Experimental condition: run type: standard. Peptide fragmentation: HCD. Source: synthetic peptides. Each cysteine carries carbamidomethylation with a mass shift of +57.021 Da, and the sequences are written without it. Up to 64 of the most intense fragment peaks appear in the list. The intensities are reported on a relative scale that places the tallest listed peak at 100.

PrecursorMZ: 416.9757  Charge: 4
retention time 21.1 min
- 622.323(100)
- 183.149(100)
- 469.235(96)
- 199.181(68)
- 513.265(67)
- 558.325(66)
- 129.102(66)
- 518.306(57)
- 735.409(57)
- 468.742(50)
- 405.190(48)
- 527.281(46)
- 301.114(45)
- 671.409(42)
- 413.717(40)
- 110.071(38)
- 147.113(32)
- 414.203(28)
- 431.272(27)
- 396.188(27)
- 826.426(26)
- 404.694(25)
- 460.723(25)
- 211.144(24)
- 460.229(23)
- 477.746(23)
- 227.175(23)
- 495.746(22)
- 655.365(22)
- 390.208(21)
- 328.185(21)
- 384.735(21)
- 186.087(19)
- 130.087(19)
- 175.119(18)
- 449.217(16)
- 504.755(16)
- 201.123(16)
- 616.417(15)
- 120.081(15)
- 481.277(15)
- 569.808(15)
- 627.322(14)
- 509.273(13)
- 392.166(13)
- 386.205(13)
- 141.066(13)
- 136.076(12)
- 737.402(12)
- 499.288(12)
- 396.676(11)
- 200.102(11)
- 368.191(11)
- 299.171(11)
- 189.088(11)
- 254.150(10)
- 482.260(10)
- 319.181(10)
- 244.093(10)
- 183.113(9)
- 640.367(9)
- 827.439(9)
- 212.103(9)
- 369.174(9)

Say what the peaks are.
469.235,y9-NH3²⁺
199.181,a2
513.265,y10²⁺
129.102,y1-H2O
518.306,y5
468.742,y9-H2O²⁺
527.281,b6
301.114,int. GGAD
413.717,y8²⁺
110.071,Imm-H
147.113,y1
431.272,y4
826.426,y8
477.746,y9²⁺
227.175,b2
655.365,y6
328.185,y6²⁺
186.087,int. QG
130.087,y1-NH3
504.755,y10-NH3²⁺
569.808,y11²⁺
627.322,y12²⁺
509.273,b6-H2O
499.288,a6
200.102,int. AQ
299.171,int. LGGA
319.181,y6-H2O²⁺
244.093,int. GAD
640.367,b7

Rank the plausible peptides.
LLGGADLAQGNHSGARK [confident]

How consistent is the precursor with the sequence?
The mass error is -1.0 ppm, as the calculated m/z is 416.9761.

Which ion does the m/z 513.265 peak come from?
m/z 513.265 is labelled y10²⁺, which refers to the last 10 residues (AQGNHSGARK), charge 2+.